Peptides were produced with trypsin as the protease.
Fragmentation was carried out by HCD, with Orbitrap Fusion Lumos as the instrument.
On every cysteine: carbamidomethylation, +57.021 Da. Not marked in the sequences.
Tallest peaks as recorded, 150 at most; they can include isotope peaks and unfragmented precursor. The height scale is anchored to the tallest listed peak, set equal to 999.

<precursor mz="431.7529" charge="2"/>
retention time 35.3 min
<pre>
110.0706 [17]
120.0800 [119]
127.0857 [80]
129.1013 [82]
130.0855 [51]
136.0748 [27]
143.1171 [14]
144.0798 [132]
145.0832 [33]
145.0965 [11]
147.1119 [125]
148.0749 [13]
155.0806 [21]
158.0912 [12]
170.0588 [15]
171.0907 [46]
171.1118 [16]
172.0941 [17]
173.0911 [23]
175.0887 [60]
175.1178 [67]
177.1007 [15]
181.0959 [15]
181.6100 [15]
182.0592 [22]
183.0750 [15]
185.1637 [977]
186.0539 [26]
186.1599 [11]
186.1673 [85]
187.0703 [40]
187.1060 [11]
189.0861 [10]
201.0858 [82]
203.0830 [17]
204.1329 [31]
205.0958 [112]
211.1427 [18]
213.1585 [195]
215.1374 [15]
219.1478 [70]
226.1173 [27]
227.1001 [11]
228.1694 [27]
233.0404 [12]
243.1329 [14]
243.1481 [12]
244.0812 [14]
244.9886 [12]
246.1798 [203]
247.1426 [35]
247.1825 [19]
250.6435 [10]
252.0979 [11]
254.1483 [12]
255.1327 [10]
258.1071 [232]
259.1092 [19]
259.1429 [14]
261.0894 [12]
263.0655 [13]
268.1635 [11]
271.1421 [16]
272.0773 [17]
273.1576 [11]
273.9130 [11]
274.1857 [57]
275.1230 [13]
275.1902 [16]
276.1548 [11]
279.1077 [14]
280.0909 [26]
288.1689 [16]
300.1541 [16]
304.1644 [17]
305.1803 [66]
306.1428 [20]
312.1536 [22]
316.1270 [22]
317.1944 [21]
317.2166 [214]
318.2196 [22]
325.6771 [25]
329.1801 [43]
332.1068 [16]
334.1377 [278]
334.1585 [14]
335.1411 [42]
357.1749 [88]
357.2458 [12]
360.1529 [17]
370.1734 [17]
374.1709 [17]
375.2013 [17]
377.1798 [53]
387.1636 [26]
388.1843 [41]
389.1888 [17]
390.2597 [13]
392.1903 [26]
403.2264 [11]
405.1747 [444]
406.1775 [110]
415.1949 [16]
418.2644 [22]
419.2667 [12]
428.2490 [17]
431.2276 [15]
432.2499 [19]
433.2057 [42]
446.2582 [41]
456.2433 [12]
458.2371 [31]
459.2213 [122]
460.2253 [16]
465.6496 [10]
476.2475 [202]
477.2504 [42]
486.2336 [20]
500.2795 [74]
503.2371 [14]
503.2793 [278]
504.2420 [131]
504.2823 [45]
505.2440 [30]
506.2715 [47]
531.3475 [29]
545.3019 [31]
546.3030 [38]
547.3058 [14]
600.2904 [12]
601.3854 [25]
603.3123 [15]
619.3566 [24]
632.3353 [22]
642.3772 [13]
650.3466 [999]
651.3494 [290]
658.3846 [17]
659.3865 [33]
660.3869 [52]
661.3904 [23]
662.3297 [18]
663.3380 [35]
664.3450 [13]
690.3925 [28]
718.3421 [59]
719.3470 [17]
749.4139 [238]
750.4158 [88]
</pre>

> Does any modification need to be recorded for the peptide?
No reportable modification.

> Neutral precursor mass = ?
Computed: 861.491 Da. Method: (m/z − 1.00728) × 2.

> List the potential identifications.
  IVFGEAVK 0.99

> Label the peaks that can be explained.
{"650.3466": "y6", "185.1637": "a2", "405.1747": "int(FGEA)", "651.3494": "y6 iso1", "334.1377": "int(FGE)", "503.2793": "y5", "749.4139": "y7", "258.1071": "int(GEA)", "317.2166": "y3", "246.1798": "y2", "213.1585": "b2", "147.1119": "y1", "120.0800": "imm. F", "205.0958": "int(FG)", "406.1775": "int(FGEA) iso1", "750.4158": "y7 iso1", "357.1749": "int(GEAV)", "186.1673": "a2 iso1", "129.1013": "y1-18", "201.0858": "int(EA)", "219.1478": "int(VF-28)", "130.0855": "y1-17", "504.2823": "y5 iso1", "335.1411": "int(FGE) iso1", "433.2057": "int(VFGE)", "446.2582": "y4", "187.0703": "int(GE)", "247.1426": "int(VF)", "228.1694": "y2-18", "325.6771": "y6^2", "173.0911": "int(EA-28)", "632.3353": "y6-18", "316.1270": "int(FGE-18)", "318.2196": "y3 iso1", "259.1092": "int(GEA) iso1", "247.1825": "y2 iso1", "428.2490": "y4-18", "304.1644": "int(VFG)", "171.1118": "int(AV)", "300.1541": "int(EAV)", "177.1007": "int(FG-28)", "183.0750": "int(EA-18)", "143.1171": "int(AV-28)"}

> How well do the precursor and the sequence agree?
Computed m/z 431.7553, giving -5.5 ppm error.

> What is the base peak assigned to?
Identity of m/z 650.3466: y6 - the last 6 residues (FGEAVK), charge 1+.

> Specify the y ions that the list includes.
y1, y2, y3, y4, y5, y6 and y7.